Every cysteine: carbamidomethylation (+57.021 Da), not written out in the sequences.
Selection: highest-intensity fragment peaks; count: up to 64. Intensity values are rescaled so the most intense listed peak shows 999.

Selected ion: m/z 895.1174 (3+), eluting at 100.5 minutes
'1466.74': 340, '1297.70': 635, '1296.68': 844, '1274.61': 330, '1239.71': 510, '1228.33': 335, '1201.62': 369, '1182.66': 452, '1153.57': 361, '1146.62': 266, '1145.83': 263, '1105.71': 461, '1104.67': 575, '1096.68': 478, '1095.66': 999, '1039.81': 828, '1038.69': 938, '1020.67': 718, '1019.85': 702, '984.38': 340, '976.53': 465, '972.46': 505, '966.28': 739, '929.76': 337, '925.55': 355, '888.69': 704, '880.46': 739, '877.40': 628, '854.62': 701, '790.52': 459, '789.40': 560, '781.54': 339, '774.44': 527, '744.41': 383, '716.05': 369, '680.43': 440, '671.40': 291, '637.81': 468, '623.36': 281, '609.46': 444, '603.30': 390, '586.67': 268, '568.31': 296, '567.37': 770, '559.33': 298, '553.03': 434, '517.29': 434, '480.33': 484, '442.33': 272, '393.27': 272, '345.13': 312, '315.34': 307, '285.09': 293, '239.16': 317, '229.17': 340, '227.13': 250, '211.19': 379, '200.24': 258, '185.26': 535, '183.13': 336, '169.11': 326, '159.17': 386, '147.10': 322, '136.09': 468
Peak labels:
  393.27 y3
  480.33 y4
  567.37 y5
  680.43 y6
  880.46 y8
  1038.69 y10
  1095.66 y11
  1182.66 y12
  1239.71 y13
  1296.68 y14
  1466.74 y16
  854.62 y19^2
  1104.67 y24^2
  200.24 b2
  976.53 b9
  1274.61 b13
  568.31 y5 isotope
  1096.68 y11 isotope
  1297.70 y14 isotope
Shortlist:
1) QAFEDNSLAGAIGLGGSGGTSLISSAFR: 99%
Mods: none | Chemical formula: C115H183N33O41 | Matched intensity: 36% | Bonds covered: 15 of 27 | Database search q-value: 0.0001 | Precursor neutral mass: 2682.330 Da | Residues whose order the peaks leave open: Q1-A2, F3-E4, D5-A9, G10-I12, G19-T20, S21-L22, A26-R28

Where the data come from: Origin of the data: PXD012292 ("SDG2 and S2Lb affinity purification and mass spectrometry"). Sample source (organism): Arabidopsis thaliana. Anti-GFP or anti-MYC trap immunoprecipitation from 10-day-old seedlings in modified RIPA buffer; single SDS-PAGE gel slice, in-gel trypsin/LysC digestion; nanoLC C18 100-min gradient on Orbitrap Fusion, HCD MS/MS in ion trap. Conditions of this sample: material: seedlings; time: 10 days old. Digest: trypsin. Instrument = Orbitrap Fusion. Fragment m/z values are accurate only to about 0.5.